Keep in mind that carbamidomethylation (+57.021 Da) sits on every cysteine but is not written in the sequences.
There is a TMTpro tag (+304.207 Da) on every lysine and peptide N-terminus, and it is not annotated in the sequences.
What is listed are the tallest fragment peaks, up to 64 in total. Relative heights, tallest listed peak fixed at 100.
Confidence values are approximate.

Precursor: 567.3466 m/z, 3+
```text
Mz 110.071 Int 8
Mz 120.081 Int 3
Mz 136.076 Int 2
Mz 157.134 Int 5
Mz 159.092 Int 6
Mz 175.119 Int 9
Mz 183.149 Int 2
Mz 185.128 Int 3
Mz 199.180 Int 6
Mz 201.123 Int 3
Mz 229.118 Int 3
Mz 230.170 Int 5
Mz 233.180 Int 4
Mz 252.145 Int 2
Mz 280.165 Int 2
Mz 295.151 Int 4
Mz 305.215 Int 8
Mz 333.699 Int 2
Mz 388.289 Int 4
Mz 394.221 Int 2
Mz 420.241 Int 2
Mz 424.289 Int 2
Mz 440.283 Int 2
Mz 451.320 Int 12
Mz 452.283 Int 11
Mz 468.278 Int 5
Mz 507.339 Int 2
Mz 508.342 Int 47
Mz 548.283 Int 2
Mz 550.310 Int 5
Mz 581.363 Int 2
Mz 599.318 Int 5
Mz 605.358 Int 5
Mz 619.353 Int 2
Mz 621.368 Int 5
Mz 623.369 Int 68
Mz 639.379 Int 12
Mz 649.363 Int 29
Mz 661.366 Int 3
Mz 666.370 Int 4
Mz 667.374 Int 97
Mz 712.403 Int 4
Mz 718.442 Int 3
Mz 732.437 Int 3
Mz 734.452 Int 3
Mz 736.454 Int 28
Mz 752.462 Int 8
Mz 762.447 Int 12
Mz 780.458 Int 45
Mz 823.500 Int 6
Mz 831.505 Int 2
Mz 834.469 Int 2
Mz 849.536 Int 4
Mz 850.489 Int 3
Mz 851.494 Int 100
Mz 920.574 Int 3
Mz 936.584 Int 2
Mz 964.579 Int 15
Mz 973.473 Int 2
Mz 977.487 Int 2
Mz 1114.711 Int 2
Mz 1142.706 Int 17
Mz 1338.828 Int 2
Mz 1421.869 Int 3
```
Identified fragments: 120.08 (imm. F) | 157.13 (int(LA-CO)) | 185.13 (int(LA)) | 201.12 (int(ID-CO)) | 229.12 (int(ID)) | 305.22 (cleaved tag) | 424.29 (a1) | 451.32 (y1) | 452.28 (b1) | 508.34 (y2) | 605.36 (y3-H2O) | 623.37 (y3) | 639.38 (a3) | 649.36 (b3-H2O) | 667.37 (b3) | 718.44 (y4-H2O) | 736.45 (y4) | 752.46 (a4) | 762.45 (b4-H2O) | 780.46 (b4) | 823.50 (a5) | 834.47 (b5-NH3) | 849.54 (y5) | 851.49 (b5) | 920.57 (y6) | 936.58 (a6) | 964.58 (b6)
Proposed sequence: FNTLAIIDGK (99%)
Modifications: only the fixed ones | Calculated monoisotopic mass: 1699.0166 Da | Error: +0.8 ppm | Matched intensity: 79% | Cleavages seen: 8 of 9 | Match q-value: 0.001

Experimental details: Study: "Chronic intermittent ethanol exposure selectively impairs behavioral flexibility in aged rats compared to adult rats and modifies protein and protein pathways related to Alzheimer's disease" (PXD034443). The sample is from Rattus norvegicus. Conditions of this sample: material: hippocampus; time: aged (70 weeks old at start); tmt mix: ethanol gavage and water gavage rats; fraction: 15. Peptides were generated by digestion with trypsin. MS instrument: Q Exactive HF.